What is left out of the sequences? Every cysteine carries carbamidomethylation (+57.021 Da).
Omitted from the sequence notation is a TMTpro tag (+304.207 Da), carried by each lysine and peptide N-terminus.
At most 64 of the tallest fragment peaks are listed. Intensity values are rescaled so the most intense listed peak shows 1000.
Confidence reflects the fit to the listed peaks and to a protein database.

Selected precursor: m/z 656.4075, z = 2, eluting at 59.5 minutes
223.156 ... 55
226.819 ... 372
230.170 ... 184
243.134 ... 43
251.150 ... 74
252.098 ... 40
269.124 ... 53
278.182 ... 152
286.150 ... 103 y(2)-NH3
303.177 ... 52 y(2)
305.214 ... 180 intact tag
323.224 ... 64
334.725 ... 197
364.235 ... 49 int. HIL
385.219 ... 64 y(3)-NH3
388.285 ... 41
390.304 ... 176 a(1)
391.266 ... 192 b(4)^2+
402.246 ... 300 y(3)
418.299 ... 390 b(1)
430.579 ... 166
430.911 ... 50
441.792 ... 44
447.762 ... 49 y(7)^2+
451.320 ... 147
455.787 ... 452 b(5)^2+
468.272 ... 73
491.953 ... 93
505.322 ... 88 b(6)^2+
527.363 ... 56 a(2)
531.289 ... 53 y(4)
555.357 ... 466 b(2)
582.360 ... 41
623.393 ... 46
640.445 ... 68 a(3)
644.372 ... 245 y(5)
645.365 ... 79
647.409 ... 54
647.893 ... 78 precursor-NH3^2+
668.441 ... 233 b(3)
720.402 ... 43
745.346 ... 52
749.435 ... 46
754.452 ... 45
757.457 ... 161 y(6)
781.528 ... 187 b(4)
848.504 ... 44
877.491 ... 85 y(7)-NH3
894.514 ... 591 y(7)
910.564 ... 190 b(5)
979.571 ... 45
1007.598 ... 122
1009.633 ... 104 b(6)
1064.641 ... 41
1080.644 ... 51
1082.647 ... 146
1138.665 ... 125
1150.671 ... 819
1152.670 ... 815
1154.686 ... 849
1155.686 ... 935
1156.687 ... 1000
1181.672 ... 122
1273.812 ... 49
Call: LHILEVQR, probability 99%
PTMs: only the fixed ones
Calculated monoisotopic mass: 1310.7995 Da
Matched intensity: 38%
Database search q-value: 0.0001
Stretches of unproven order: Q7-R8

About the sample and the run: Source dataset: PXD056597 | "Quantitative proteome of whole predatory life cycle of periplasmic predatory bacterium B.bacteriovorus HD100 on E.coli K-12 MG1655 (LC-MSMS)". Species of origin: Bdellovibrio bacteriovorus HD100. Sample details: strain: HD100 and K-12 MG1655; material: cell pellet; genotype: wild type; medium: Ca/HEPES buffer. Protein cleavage by trypsin. Analysis was carried out on Orbitrap Fusion Lumos.